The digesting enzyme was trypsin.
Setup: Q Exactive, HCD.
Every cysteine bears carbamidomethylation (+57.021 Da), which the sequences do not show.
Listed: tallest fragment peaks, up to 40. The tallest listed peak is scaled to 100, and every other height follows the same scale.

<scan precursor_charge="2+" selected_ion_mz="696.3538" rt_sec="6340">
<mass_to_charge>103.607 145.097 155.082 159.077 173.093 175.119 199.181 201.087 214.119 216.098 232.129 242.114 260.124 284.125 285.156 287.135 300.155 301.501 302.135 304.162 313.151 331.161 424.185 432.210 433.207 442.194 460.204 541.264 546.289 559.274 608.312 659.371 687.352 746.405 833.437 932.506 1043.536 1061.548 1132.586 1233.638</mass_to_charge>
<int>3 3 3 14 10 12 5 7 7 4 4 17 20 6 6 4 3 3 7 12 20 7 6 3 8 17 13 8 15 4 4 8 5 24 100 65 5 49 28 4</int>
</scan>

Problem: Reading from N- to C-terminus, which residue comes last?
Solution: It is arginine (R).

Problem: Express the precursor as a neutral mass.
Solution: Evaluating 2 × (m/z − 1.00728) gives 1390.693 Da.

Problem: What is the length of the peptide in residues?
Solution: Number of residues: 13.

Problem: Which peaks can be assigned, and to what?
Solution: 175.119 -> y1 +R; 304.162 -> y2 +E; 433.207 -> y3 +E; 546.289 -> y4 +L; 659.371 -> y5 +I; 746.405 -> y6 +S; 833.437 -> y7 +S; 932.506 -> y8 +V; 1061.548 -> y9 +E; 1132.586 -> y10 +A; 1233.638 -> y11 +T; 159.077 -> b2 +TG; 260.124 -> b3 +T; 331.161 -> b4 +A; 460.204 -> b5 +E; 559.274 -> b6 +V; 287.135 -> y2-NH3; 1043.536 -> y9-H2O; 608.312 -> y11-H2O++; 242.114 -> b3-H2O; 313.151 -> b4-H2O; 442.194 -> b5-H2O; 541.264 -> b6-H2O; 232.129 -> a3; 432.210 -> a5; 687.352 -> parent-H2O++; 145.097 -> internal TA-CO; 155.082 -> internal TA-H2O; 173.093 -> internal TA; 201.087 -> internal AE; 284.125 -> internal TAE-H2O; 300.155 -> internal AEV; 302.135 -> internal TAE

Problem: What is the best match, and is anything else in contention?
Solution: TGTAEVSSILEER (confidence 0.99)

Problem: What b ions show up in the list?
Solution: b2, b3, b4, b5 and b6.

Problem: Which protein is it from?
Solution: ATP synthase F(1) complex subunit alpha, mitochondrial (ATP5F1A, P80021, Sus scrofa), residues 46 to 58 (other genes whose proteins hold it: 9).